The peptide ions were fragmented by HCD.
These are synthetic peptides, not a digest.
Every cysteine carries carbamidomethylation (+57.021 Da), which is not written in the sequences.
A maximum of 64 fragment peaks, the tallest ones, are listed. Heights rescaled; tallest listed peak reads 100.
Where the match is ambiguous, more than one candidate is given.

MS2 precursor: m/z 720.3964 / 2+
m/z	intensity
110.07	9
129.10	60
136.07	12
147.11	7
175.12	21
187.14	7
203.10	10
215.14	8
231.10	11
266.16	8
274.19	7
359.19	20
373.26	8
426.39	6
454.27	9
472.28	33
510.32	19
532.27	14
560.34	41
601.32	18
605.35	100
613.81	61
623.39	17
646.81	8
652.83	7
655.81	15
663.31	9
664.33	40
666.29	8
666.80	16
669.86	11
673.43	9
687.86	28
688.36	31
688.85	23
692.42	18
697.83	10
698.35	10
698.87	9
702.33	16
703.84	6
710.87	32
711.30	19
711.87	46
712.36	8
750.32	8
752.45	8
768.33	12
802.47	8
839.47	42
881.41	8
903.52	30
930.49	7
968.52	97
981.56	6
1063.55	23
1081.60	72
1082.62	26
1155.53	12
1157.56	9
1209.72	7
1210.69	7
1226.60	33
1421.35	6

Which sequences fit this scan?
1. TEKIESEIHVVR | 99%

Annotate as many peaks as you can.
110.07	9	imm(H)
129.10	60	unknown
136.07	12	unknown
147.11	7	unknown
175.12	21	y1+
187.14	7	unknown
203.10	10	a2+
215.14	8	unknown
231.10	11	b2+
266.16	8	unknown
274.19	7	y2+
359.19	20	b3+
373.26	8	y3+
426.39	6	unknown
454.27	9	b4-H2O+
472.28	33	b4+
510.32	19	y4+
532.27	14	unknown
560.34	41	unknown
601.32	18	b5+
605.35	100	y10++
613.81	61	unknown
623.39	17	y5+
646.81	8	unknown
652.83	7	unknown
655.81	15	unknown
663.31	9	unknown
664.33	40	unknown
666.29	8	unknown
666.80	16	unknown
669.86	11	y11++
673.43	9	unknown
687.86	28	unknown
688.36	31	b6+
688.85	23	unknown
692.42	18	unknown
697.83	10	unknown
698.35	10	unknown
698.87	9	unknown
702.33	16	unknown
703.84	6	unknown
710.87	32	unknown
711.30	19	unknown
711.87	46	unknown
712.36	8	unknown
750.32	8	unknown
752.45	8	y6+
768.33	12	unknown
802.47	8	unknown
839.47	42	y7+
881.41	8	unknown
903.52	30	unknown
930.49	7	b8+
968.52	97	y8+
981.56	6	unknown
1063.55	23	unknown
1081.60	72	y9+
1082.62	26	unknown
1155.53	12	unknown
1157.56	9	unknown
1209.72	7	unknown
1210.69	7	unknown
1226.60	33	unknown
1421.35	6	unknown
Looks chimeric with: ITYCTEIPSTKK (2+, m/z 720.87): 147.11 y1+, 215.14 b2+, 560.34 y5+, 673.43 y6+, 802.47 y7+, 881.41 b7+, 903.52 y8+, 1063.55 y9+